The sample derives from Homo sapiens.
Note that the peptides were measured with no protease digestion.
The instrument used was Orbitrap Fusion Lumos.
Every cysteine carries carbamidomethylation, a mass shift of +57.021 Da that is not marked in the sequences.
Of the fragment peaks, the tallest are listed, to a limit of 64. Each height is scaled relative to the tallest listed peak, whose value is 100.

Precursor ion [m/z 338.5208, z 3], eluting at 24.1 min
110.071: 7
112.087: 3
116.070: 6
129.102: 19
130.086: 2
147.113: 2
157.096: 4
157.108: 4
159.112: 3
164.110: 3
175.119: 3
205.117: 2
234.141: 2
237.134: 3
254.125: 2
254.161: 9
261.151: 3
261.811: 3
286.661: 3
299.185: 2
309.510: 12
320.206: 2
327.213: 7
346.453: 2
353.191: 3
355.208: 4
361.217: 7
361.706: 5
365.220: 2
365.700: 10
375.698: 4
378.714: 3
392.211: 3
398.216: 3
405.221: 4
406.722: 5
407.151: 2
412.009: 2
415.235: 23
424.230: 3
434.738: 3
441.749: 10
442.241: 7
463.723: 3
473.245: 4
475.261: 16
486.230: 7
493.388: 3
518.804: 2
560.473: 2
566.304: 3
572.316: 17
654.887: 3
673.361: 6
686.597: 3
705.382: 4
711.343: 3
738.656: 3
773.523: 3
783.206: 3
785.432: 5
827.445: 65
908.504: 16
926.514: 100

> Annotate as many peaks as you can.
{"926.51": "y(8)", "415.24": "y(7)^2", "572.32": "y(5)", "475.26": "y(4)", "908.50": "y(8)-H2O", "309.51": "y(8)^3", "254.16": "internal-PR", "442.24": "b(4)", "361.22": "y(3)", "673.36": "y(6)", "406.72": "y(7)-NH3^2", "157.10": "a(2)", "405.22": "b(7)^2", "355.21": "internal-PRT", "424.23": "b(4)-H2O", "286.66": "y(5)^2", "566.30": "internal-PRTPN", "112.09": "immonium R-NH3", "205.12": "y(2)"}

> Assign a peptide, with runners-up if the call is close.
SPRTPNRSV - almost certain